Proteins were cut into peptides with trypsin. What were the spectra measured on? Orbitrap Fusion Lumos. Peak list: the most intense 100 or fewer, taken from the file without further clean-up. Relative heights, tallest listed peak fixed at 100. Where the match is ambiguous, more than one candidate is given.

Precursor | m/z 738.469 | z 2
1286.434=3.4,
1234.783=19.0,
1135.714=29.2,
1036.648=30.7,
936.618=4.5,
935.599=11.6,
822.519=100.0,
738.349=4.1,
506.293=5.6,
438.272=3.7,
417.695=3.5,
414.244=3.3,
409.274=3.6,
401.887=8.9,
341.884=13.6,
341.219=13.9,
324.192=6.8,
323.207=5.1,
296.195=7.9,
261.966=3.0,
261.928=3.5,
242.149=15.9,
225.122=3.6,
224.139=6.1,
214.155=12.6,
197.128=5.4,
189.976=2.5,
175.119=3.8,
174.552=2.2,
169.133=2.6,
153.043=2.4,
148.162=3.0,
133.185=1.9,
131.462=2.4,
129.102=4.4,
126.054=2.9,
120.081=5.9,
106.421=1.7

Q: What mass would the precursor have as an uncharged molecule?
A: 1474.923 Da, calculated as (m/z − 1.00728) × 2.

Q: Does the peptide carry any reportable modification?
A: No, none.

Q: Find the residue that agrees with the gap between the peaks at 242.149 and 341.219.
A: It works out to 99.070, which fits valine (V) (residue mass 99.068).

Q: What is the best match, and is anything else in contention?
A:
1. QLVVTLPVVLPAAR, 99%

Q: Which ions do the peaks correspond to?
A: 169.133 int(PV-CO), 175.119 y1, 197.128 int(PV), 214.155 a2, 224.139 b2-H2O, 225.122 b2-NH3, 242.149 b2, 296.195 int(PVV), 323.207 b3-H2O, 324.192 b3-NH3, 341.219 b3, 414.244 y4, 822.519 y8, 935.599 y9, 1036.648 y10, 1135.714 y11, 1234.783 y12

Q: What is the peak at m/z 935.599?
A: mz=935.599; ion=y9; description=the last 9 residues (LPVVLPAAR), charge 1+

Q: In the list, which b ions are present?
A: b2 and b3.

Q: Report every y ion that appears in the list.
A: y1, y4, y8, y9, y10, y11 and y12.

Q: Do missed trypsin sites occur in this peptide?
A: No missed cleavages.